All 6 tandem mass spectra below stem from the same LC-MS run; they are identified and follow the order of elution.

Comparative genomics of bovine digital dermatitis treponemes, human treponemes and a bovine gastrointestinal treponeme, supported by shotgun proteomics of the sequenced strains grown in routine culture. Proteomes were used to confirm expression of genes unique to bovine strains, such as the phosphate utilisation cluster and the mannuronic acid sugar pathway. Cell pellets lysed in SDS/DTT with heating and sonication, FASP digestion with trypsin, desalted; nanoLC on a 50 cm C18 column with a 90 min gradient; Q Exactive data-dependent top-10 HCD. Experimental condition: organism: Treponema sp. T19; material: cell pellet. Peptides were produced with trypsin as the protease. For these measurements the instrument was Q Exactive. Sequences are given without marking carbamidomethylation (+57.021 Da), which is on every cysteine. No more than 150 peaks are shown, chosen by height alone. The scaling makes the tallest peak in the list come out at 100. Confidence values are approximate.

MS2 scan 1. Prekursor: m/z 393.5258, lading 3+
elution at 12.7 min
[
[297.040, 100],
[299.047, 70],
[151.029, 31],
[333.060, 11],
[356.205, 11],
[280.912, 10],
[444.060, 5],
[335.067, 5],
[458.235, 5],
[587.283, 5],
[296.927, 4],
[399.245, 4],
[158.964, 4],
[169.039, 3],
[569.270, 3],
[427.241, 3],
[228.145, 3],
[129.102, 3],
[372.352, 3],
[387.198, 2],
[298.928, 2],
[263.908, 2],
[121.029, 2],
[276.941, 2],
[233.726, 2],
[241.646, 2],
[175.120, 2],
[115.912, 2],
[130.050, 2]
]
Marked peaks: y1 at 175.12 | b2 at 228.15 | b3 at 356.21 | b4 at 427.24 | y3-CH4SO at 387.20 | y4-CH4SO at 458.24 | a4 at 399.25
Top candidate: RAQATEAM[+15.9949]ER, highly likely
Protein match: Treponemal membrane protein A (HMPREF9195_01440, A0AA87NPU8); Neutral mass: 1177.556 Da

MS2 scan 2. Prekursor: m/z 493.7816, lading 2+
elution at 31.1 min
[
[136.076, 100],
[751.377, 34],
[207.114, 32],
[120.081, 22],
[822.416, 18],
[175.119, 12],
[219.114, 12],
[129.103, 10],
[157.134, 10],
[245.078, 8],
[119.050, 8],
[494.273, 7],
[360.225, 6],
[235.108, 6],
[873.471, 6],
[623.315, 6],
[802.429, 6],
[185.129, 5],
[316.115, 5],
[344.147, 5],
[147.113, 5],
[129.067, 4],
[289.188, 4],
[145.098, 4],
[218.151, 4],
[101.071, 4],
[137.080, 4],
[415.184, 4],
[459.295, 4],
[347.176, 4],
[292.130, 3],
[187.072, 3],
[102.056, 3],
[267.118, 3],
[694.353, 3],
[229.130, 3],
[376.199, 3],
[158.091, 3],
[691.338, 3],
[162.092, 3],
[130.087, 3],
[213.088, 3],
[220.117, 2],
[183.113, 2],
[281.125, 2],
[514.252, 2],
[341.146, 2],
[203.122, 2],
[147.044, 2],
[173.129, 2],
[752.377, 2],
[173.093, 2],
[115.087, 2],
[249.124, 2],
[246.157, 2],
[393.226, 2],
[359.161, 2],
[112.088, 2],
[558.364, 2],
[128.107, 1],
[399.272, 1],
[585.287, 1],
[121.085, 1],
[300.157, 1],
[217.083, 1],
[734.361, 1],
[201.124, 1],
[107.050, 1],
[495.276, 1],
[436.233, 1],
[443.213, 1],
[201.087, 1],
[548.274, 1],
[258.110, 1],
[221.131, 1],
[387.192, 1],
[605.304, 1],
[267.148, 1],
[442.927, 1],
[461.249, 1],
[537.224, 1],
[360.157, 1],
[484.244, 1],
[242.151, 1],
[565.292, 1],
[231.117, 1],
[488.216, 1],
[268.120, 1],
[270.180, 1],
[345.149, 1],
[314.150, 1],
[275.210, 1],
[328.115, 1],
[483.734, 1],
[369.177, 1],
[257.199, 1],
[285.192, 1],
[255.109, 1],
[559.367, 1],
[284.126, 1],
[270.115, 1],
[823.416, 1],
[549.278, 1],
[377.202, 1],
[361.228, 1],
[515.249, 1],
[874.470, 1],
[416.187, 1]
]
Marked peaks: y1 at 147.11 | y2 at 218.15 | y3 at 289.19 | y4 at 360.23 | y5 at 459.30 | y6 at 558.36 | y8 at 802.43 | y9 at 873.47 | b2 at 185.13 | b3 at 300.16 | y1-H2O at 129.10 | y1-NH3 at 130.09 | y2-NH3 at 201.12 | a2 at 157.13 | immonium E at 102.06 | y4 13C at 361.23 | y6 13C at 559.37 | y9 13C at 874.47
Top candidate: IADEVVAAAK, highly likely
Protein match: Elongation factor G (HMPREF9195_01723, A0AA87TE98); Neutral mass: 985.549 Da
Likely co-fragmented peptide: YAGAETFAR (2+, m/z 493.24): y1 at 175.12 | b2 at 235.11 | y2 at 246.16 | b3 at 292.13 | y3 at 393.23 | y4 at 494.27 | y5 at 623.32 | y6 at 694.35 | y7 at 751.38 | y8 at 822.42

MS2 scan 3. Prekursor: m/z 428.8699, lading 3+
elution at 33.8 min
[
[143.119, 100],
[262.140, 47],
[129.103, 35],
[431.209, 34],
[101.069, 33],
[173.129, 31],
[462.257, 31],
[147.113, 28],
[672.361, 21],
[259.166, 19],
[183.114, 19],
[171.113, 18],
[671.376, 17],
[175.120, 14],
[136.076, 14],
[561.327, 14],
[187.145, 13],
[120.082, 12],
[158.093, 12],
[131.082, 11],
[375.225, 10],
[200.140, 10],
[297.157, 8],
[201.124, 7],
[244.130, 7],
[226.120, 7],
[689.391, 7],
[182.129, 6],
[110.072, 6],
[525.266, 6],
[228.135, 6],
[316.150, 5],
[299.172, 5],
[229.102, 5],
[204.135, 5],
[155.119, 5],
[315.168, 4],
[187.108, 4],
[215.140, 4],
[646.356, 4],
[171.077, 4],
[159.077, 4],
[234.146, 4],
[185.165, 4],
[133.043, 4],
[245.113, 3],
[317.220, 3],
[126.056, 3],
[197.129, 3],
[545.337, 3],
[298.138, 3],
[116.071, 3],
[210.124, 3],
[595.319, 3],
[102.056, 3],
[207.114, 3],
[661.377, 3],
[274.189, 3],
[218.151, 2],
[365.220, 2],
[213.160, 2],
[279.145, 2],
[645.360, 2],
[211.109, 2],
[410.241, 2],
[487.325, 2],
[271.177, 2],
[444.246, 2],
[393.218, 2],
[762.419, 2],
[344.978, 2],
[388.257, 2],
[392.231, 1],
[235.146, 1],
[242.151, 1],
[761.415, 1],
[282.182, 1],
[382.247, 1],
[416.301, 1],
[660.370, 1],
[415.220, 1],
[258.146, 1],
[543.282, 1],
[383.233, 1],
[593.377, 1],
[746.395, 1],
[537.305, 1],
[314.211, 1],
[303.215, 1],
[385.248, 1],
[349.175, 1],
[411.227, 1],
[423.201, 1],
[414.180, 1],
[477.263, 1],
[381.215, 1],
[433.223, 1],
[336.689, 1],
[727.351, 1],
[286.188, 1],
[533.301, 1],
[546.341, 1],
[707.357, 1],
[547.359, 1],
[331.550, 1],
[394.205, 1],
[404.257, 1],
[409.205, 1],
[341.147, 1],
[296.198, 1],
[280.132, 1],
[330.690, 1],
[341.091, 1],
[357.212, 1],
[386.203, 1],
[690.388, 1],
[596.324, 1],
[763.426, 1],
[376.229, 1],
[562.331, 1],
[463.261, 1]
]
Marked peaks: y1 at 175.12 | y2 at 303.22 | y3 at 416.30 | y4 at 545.34 | y5 at 660.37 | y5²⁺ at 330.69 | y6 at 761.42 | y6²⁺ at 381.22 | y1-NH3 at 158.09 | y2-NH3 at 286.19 | y3-NH3²⁺ at 200.14 | a1 at 102.06 | immonium F at 120.08 | immonium C(cam) at 133.04 | y4 13C at 546.34
Top candidate: ESCFTDELKR, highly likely
Protein match: HD-GYP domain-containing protein (HMPREF9195_01233, A0AA87NQD4); Neutral mass: 1283.588 Da

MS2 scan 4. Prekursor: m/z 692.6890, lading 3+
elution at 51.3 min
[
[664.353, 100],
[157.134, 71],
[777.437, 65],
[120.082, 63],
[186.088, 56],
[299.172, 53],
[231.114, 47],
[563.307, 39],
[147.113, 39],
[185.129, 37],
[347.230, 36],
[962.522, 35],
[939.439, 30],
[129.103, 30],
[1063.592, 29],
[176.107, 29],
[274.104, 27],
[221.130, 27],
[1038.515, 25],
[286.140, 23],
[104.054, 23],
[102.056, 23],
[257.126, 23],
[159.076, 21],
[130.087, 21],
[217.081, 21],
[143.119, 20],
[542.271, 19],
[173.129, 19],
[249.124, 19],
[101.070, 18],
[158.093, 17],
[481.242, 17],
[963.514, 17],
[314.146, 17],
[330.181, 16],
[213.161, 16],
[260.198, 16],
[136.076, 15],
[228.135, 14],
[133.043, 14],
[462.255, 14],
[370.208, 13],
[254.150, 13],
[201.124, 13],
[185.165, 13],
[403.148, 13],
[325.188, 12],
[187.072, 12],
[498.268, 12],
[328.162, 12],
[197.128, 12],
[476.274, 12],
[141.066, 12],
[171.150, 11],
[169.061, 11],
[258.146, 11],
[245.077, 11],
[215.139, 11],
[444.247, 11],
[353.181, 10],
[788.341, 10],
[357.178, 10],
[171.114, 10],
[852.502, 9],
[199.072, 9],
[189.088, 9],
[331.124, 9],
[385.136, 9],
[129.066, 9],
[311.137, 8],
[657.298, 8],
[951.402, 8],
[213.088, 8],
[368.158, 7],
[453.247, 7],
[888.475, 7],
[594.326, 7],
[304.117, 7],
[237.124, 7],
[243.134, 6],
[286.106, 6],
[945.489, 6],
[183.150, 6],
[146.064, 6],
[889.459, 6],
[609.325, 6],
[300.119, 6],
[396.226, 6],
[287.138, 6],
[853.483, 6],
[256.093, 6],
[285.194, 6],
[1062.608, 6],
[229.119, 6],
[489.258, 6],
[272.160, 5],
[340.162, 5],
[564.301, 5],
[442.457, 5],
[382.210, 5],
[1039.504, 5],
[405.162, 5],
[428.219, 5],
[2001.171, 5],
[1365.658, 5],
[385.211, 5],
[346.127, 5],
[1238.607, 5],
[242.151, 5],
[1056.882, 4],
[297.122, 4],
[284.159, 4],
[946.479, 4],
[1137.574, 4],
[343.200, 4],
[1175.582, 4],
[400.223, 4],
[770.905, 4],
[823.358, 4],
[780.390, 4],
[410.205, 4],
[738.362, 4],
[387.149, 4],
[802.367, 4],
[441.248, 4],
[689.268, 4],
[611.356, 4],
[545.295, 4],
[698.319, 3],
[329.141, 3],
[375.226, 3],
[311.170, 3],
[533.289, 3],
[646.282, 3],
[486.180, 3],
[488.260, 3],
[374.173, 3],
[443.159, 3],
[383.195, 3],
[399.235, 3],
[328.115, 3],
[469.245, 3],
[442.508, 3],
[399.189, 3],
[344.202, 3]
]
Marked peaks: y1 at 147.11 | y2 at 260.20 | y3 at 347.23 | y4 at 476.27 | y5 at 563.31 | y6 at 664.35 | y7 at 777.44 | y8²⁺ at 453.25 | y9 at 962.52 | y19²⁺ at 946.48 | b2 at 185.13 | b3 at 299.17 | b4 at 370.21 | b5 at 441.25 | b6 at 498.27 | b7 at 611.36 | y1-H2O at 129.10 | y1-NH3 at 130.09 | y5-H2O at 545.30 | y8-NH3 at 888.48 | y8-H2O²⁺ at 444.25 | y9-NH3 at 945.49 | y11-NH3 at 1175.58 | b4-NH3 at 353.18 | b6-NH3 at 481.24 | b7-NH3 at 594.33 | a2 at 157.13 | internal-AGI at 242.15 | internal-GIT-H2O at 254.15 | internal-TGD-H2O at 256.09 | internal-NAA at 257.13 | internal-GIT at 272.16 | internal-TGD at 274.10 | internal-SES-H2O at 286.11 | internal-TGQ at 287.14 | internal-SES at 304.12 | internal-NAAG at 314.15 | internal-QLT-H2O at 325.19 | internal-DET-H2O at 328.12 | internal-QLT at 343.20 | internal-DET at 346.13 | internal-TGQL at 400.22 | internal-TGDE at 403.15 | internal-TSES at 405.16 | immonium Q at 101.07 | immonium E at 102.06
Top candidate: ALNAAGITGDETGQLTSESLK, almost certain
Protein match: phenylalanine--tRNA ligase (HMPREF9195_00394, A0AA87TFL4); Neutral mass: 2075.045 Da
Likely co-fragmented peptide: FTVVSNEFSVEK (2+, m/z 693.35): b2 at 249.12 | y3 at 375.23 | y4 at 462.26 | y5 at 609.33 | y8 at 939.44 | y9 at 1038.52

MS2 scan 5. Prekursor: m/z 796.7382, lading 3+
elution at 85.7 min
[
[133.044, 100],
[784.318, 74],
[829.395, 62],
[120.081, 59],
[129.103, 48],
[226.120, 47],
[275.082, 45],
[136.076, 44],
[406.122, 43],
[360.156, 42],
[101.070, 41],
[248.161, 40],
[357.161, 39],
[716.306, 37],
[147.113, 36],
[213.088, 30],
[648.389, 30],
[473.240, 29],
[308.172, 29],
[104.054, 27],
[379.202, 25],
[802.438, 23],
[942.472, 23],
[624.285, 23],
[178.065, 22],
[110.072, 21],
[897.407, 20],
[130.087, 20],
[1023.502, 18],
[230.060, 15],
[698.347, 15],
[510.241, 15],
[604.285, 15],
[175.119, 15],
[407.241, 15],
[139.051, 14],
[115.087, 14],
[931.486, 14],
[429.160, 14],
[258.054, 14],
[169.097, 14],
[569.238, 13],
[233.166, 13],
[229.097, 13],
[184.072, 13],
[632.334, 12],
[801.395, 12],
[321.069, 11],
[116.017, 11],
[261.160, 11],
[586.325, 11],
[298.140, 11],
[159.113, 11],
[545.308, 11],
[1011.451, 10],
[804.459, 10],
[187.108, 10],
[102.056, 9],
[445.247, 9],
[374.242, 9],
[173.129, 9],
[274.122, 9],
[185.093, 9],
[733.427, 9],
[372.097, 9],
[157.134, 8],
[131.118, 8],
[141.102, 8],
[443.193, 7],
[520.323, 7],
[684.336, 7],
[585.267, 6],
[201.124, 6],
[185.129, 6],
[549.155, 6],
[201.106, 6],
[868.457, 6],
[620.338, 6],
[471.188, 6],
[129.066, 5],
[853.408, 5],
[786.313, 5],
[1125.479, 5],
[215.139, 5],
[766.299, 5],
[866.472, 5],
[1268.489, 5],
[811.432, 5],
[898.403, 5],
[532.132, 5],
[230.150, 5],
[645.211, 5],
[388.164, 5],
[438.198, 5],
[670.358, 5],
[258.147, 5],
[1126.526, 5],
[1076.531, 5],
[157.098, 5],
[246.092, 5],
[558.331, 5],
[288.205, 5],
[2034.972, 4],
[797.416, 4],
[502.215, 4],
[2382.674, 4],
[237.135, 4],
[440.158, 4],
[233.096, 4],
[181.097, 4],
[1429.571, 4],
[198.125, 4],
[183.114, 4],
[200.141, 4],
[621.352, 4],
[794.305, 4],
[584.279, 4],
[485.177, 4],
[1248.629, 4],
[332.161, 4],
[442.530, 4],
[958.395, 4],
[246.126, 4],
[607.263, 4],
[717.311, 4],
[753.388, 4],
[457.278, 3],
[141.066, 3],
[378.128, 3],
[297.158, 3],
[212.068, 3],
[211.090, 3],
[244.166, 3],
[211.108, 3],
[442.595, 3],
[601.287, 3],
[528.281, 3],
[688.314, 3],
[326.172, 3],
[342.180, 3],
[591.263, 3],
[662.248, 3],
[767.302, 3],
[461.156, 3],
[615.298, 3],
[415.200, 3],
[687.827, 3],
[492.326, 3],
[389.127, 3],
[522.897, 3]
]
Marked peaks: y1 at 147.11 | y4 at 374.24 | y6 at 684.34 | y8 at 868.46 | b3 at 308.17 | b4 at 407.24 | b5 at 520.32 | b6 at 648.39 | b10 at 1076.53 | y1-H2O at 129.10 | y1-NH3 at 130.09 | y5-CH4SO at 457.28 | y6-CH4SO at 620.34 | y7-CH4SO at 733.43 | y8-CH4SO at 804.46 | immonium Q at 101.07 | immonium E at 102.06 | immonium M at 104.05 | immonium H at 110.07 | immonium F at 120.08 | immonium Y at 136.08
Top candidate: VAHVLQPSEDPAEFALYM[+15.9949]AGVK, highly likely
Protein match: ABC transporter domain-containing protein (HMPREF9195_00035, A0AA87NUV6); Neutral mass: 2387.193 Da

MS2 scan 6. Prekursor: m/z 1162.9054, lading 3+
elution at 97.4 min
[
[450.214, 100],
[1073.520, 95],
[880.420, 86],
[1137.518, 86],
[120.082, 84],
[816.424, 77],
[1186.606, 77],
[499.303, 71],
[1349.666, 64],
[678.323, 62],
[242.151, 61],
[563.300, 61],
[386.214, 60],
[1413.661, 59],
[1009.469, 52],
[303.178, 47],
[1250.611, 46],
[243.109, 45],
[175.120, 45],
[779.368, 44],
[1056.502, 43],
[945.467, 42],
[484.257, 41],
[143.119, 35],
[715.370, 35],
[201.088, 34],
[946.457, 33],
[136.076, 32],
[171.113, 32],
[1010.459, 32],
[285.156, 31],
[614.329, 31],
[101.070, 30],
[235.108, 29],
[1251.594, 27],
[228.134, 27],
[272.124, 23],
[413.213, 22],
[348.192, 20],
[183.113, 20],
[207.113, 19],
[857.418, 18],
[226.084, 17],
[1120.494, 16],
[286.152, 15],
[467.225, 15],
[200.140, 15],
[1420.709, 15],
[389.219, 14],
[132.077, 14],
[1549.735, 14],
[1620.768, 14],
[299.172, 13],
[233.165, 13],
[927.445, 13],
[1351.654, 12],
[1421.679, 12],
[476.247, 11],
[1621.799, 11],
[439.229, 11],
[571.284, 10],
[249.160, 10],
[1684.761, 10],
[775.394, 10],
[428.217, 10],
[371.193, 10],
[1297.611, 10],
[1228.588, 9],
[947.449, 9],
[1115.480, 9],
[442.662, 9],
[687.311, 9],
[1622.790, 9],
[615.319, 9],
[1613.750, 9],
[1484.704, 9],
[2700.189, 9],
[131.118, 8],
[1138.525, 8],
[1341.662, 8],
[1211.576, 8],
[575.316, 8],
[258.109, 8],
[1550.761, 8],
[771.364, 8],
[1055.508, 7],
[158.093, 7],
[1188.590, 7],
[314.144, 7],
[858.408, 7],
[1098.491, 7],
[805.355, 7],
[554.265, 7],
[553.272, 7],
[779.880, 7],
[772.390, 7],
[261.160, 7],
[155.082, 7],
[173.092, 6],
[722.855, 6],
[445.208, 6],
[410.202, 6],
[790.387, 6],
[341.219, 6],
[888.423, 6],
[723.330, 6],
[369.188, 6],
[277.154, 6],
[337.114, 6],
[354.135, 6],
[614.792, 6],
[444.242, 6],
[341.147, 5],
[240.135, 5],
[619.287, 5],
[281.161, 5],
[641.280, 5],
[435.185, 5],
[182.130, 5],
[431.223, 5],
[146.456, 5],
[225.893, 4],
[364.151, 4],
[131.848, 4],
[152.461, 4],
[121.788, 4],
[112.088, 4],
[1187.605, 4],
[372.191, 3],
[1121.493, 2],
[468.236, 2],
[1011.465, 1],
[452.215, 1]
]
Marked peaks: y1 at 175.12 | y2 at 303.18 | y3 at 450.21 | y4 at 563.30 | y5 at 678.32 | y6 at 779.37 | y7 at 880.42 | y8 at 1009.47 | y9 at 1137.52 | y10 at 1250.61 | y11 at 1413.66 | y12 at 1484.70 | y13 at 1613.75 | y14 at 1684.76 | y20²⁺ at 1186.61 | b2 at 171.11 | b3 at 285.16 | b4 at 413.21 | b5 at 484.26 | b6 at 571.28 | b9 at 857.42 | b13 at 1228.59 | y1-NH3 at 158.09 | y2-NH3 at 286.15 | y3-CH4SO at 386.21 | y4-CH4SO at 499.30 | y5-CH4SO at 614.33 | y6-CH4SO at 715.37 | y7-CH4SO at 816.42 | y8-CH4SO at 945.47 | y9-CH4SO at 1073.52 | y9-NH3 at 1120.49 | y11-CH4SO at 1349.67 | y12-CH4SO at 1420.71 | b5-NH3 at 467.23 | b6-H2O at 553.27 | b6-NH3 at 554.27 | b12-NH3 at 1098.49 | b13-NH3 at 1211.58 | b14-H2O at 1297.61 | a2 at 143.12 | internal-AE-CO at 173.09 | internal-LN-CO at 200.14 | internal-AE at 201.09 | internal-SF-CO at 207.11 | internal-LN at 228.13 | internal-FI-CO at 233.17 | internal-SF at 235.11 | internal-IQ at 242.15 | internal-NQ at 243.11 | internal-YL-CO at 249.16 | internal-QE at 258.11 | internal-FI at 261.16 | internal-AEA at 272.12 | internal-YL at 277.15 | internal-QVA at 299.17 | internal-NQA at 314.14 | internal-IQV at 341.22 | internal-ISF at 348.19 | internal-EAY at 364.15 | internal-LQE at 371.19 | internal-SNGI at 372.19 | internal-FIQ at 389.22 | internal-QVAE at 428.22 | internal-AEAY at 435.19 | internal-SFIQ at 476.25 | immonium Q at 101.07 | immonium R-NH3 at 112.09 | immonium F at 120.08 | immonium Y at 136.08 | y9-NH3 13C at 1121.49 | y9 13C at 1138.53
Top candidate: GLNQASTNASNGISFIQVAEAYLQETTDIM[+15.9949]QR, almost certain
Protein match: Flagellin (HMPREF9195_00384, A0AA87NTH9); Neutral mass: 3485.694 Da